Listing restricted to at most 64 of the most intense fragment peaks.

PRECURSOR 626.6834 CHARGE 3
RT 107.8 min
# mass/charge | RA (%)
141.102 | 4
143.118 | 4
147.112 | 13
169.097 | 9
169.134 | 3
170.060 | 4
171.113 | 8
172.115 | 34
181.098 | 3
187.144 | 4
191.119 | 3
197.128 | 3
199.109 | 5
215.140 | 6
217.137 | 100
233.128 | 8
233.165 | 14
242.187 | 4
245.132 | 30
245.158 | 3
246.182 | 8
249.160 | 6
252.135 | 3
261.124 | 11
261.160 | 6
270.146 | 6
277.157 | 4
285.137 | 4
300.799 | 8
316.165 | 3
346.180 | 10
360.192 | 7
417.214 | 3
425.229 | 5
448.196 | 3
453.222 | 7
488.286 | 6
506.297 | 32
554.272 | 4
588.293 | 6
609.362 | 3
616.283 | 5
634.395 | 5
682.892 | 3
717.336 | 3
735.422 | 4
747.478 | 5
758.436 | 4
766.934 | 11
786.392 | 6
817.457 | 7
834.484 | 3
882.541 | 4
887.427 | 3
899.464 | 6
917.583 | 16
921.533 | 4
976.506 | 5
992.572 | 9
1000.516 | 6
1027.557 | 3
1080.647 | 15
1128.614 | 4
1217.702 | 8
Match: MLTPAFHYGILKPYVK
Certainty: very high, 99%
Modified residues: none
Calculated mass: 1877.0273 Da
Precursor error: +0.5 ppm
Share of listed intensity explained: 69%
Measured neutral mass: 1877.028 Da
Residues whose order the peaks leave open: M1-L2, P4-A5, G9-I10, P13-Y14
Assignments: y(1) at 147.112; y(2) at 246.182; y(4) at 506.297; y(5) at 634.395; y(6) at 747.478; y(8) at 917.583; y(9) at 1080.647; y(10) at 1217.702; y(10)^2+ at 609.362; y(11)^2+ at 682.892; y(13)^2+ at 766.934; y(14)^2+ at 817.457; b(2) at 245.132; b(3) at 346.180; y(4)-H2O at 488.286; a(2) at 217.137; internal PA-CO at 141.102; internal GI-CO at 143.118; internal PA at 169.097; internal GI at 171.113; internal TP-H2O at 181.098; internal LT-CO at 187.144; internal LT-H2O at 197.128; internal TP at 199.109; internal LT at 215.140; internal PY-CO at 233.128; internal LK at 242.187; internal TPA-H2O at 252.135; internal PY at 261.124; internal TPA at 270.146; internal FH at 285.137; internal PAF at 316.165; internal PYV at 360.192; internal TPAF at 417.214; internal FHY at 448.196; internal PAFH at 453.222

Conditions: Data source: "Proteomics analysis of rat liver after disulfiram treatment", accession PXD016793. Derived from Rattus norvegicus. Experimental condition: strain: Sprague-Dawley; material: liver; treatment: none (standard diet alone); dose: 0 mg/kg body weight; medium: standard diet; time: 12 weeks. Digestion was done with trypsin. Acquisition details: instrument Q Exactive, fragmentation HCD.